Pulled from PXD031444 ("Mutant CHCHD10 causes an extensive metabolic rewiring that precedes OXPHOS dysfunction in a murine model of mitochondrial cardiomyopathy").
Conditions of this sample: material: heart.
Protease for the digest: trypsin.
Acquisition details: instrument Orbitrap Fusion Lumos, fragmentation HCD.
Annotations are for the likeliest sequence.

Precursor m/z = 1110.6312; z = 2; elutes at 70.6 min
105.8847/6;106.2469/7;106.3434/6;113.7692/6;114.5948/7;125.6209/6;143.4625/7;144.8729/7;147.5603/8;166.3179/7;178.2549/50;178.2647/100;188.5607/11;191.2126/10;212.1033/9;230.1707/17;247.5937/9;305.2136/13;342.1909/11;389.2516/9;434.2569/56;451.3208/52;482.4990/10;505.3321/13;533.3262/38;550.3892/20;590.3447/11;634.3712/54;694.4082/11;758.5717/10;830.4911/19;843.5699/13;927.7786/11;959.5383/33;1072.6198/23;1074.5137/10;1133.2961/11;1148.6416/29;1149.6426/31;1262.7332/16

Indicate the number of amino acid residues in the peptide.
Residues: 14.

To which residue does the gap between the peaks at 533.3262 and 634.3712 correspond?
A difference of 101.0450 is observed; it matches threonine (T), residue mass 101.0477.

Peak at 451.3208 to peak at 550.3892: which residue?
A gap of 99.0684 fits valine (V), residue mass 99.0684.

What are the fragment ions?
212.1033 int. PN
305.2136 whole tag
434.2569 b1
451.3208 y1
505.3321 a2
533.3262 b2
550.3892 y2
634.3712 b3
830.4911 b5
959.5383 b6
1072.6198 b7
1148.6416 y7
1149.6426 y7 isotope

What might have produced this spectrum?
- (+304.21)-EVTPVELPNC(+57.02)NLVK(+304.21) (prob. 99%)

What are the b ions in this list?
b1, b2, b3, b5, b6 and b7.